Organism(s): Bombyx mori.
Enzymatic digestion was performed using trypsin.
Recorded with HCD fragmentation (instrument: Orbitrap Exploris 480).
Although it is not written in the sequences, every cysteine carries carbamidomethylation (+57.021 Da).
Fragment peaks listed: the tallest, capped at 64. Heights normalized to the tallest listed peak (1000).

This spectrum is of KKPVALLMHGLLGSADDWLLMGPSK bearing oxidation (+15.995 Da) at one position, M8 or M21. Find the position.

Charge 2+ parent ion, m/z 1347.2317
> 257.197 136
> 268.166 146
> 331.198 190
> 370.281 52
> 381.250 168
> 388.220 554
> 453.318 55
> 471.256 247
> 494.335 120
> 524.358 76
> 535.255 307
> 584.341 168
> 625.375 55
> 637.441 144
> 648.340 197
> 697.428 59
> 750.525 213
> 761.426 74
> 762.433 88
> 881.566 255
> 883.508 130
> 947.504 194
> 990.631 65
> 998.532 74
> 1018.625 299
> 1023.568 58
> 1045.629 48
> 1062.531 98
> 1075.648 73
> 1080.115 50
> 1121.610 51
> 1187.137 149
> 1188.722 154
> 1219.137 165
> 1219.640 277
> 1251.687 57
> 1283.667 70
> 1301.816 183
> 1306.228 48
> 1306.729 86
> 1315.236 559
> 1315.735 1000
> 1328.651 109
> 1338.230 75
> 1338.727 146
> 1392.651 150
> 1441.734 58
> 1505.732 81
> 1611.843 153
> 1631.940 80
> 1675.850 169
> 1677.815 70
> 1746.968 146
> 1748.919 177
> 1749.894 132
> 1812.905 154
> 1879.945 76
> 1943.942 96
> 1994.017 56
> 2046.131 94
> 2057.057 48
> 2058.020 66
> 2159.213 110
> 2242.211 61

Modification at M21 explains y5 at 535.255, b8 at 881.566 and b9 at 1018.625; modification at M8 does not. M21 carries the modification: KKPVALLMHGLLGSADDWLLM[Oxidation]GPSK.

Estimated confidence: 99%
Fragment annotation: [(257.197, "b2"), (268.166, "int. PVA"), (331.198, "y3"), (381.250, "int. PVAL"), (388.220, "y4"), (453.318, "b4"), (471.256, "y5-CH4SO"), (494.335, "int. PVALL"), (524.358, "b5"), (535.255, "y5"), (584.341, "y6-CH4SO"), (625.375, "int. PVALLM"), (637.441, "b6"), (648.340, "y6"), (697.428, "y7-CH4SO"), (750.525, "b7"), (761.426, "y7"), (881.566, "b8"), (883.508, "y8-CH4SO"), (947.504, "y8"), (990.631, "a9"), (998.532, "y9-CH4SO"), (1018.625, "b9"), (1023.568, "b19(2+)"), (1062.531, "y9"), (1075.648, "b10"), (1080.115, "b20(2+)"), (1187.137, "y23-CH4SO(2+)"), (1188.722, "b11"), (1219.137, "y23(2+)"), (1219.640, "y23(2+)+i"), (1301.816, "b12"), (1315.236, "p-CH4SO(2+)"), (1315.735, "p-CH4SO(2+)+i"), (1328.651, "y13-CH4SO"), (1338.230, "p-H2O(2+)"), (1338.727, "p-NH3(2+)"), (1392.651, "y13"), (1441.734, "y14-CH4SO"), (1505.732, "y14"), (1611.843, "y16-CH4SO"), (1631.940, "b16"), (1675.850, "y16"), (1746.968, "b17"), (1812.905, "y17"), (1879.945, "y18-CH4SO"), (1943.942, "y18"), (2046.131, "b19"), (2159.213, "b20")]